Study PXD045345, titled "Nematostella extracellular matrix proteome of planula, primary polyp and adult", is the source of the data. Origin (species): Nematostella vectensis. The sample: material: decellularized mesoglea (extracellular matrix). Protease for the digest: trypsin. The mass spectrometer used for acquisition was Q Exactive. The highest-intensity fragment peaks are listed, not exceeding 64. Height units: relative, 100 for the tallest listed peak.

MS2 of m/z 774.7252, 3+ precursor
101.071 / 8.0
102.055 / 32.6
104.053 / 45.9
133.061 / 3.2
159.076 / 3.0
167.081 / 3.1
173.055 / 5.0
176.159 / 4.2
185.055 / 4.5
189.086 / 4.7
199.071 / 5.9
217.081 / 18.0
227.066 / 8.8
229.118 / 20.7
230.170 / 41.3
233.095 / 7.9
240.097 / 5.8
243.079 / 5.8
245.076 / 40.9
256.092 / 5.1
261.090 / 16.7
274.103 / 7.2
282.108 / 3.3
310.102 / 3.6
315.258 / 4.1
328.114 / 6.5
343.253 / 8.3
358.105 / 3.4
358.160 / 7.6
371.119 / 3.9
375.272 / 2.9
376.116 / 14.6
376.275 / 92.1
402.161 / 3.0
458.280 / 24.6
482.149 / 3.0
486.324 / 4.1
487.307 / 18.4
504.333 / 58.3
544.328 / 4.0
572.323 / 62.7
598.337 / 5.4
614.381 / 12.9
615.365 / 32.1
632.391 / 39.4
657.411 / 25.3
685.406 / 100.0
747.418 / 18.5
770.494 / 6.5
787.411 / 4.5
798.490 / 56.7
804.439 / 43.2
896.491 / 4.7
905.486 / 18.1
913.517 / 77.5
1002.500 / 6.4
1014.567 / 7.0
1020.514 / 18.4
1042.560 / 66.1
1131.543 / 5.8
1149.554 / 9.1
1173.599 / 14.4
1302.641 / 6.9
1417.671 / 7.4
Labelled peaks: 376.275 -> y1 +K[TMT6plex], 504.333 -> y2 +Q, 632.391 -> y3 +Q, 747.418 -> y4 +D, 804.439 -> y5 +G, 905.486 -> y6 +T, 1020.514 -> y7 +D, 1149.554 -> y8 +E, 343.253 -> b1 +[TMT6plex]-L, 458.280 -> b2 +D, 572.323 -> b3 +N, 685.406 -> b4 +I, 798.490 -> b5 +L, 913.517 -> b6 +D, 1042.560 -> b7 +E, 1173.599 -> b8 +M, 1302.641 -> b9 +E, 1417.671 -> b10 +D, 486.324 -> y2-H2O, 487.307 -> y2-NH3, 614.381 -> y3-H2O, 615.365 -> y3-NH3, 787.411 -> y5-NH3, 1002.500 -> y7-H2O, 1131.543 -> y8-H2O, 896.491 -> b6-NH3, 315.258 -> a1, 544.328 -> a3, 657.411 -> a4, 770.494 -> a5, 1014.567 -> a7, 159.076 -> internal TG, 173.055 -> internal GD, 189.086 -> internal DT-CO, 199.071 -> internal DT-H2O, 217.081 -> internal DT, 227.066 -> internal DE-H2O, 229.118 -> internal LD, 233.095 -> internal EM-CO, 243.079 -> internal EM-H2O, 245.076 -> internal DE, 256.092 -> internal DTG-H2O, 261.090 -> internal EM, 274.103 -> internal DTG, 358.105 -> internal DEM-H2O, 358.160 -> internal LDE, 376.116 -> internal DEM, 402.161 -> internal TGDQ, 101.071 -> imm Q, 102.055 -> imm E, 104.053 -> imm M, 230.170 -> tag ion
Potential peptides: {"[TMT6plex]-LDNILDEMEDTGDQQK[TMT6plex]": 0.99}
Molecular formula: C91[13C]8H162N22[15N]2O37S | Calculated monoisotopic mass: 2321.1463 Da | Precursor error: +3.2 ppm | Bond coverage: 15 of 15 | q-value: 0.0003 | From protein: Protein kinase domain-containing protein (NEMVEDRAFT_v1g82599, A7RIM4)